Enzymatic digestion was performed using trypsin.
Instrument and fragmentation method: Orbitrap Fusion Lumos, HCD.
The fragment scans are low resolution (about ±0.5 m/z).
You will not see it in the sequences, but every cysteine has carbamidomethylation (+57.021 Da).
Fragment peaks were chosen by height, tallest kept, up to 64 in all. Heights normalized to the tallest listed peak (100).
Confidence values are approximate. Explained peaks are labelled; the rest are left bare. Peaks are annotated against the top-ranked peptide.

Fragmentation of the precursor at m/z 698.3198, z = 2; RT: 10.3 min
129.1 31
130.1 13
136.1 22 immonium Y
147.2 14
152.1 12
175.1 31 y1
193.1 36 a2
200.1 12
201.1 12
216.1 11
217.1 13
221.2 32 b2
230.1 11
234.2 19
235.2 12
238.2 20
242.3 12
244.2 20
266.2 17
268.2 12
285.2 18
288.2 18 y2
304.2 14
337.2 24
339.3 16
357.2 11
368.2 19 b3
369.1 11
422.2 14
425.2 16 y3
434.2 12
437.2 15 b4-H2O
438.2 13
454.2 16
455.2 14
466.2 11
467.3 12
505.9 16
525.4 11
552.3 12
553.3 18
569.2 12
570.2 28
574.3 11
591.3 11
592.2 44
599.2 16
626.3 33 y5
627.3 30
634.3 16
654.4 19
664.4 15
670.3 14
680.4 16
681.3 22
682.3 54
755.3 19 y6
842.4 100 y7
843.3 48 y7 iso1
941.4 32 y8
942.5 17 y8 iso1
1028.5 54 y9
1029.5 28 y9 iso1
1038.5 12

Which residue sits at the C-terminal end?
Arginine (R)

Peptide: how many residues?
It contains 12 residues.

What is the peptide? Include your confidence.
GYM(ox)SVSESNHLR - very strong

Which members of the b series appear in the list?
b2 and b3.

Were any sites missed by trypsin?
No.

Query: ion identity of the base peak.
The peak at m/z 842.4 comes from y7, that is, the last 7 residues (SESNHLR), charge 1+.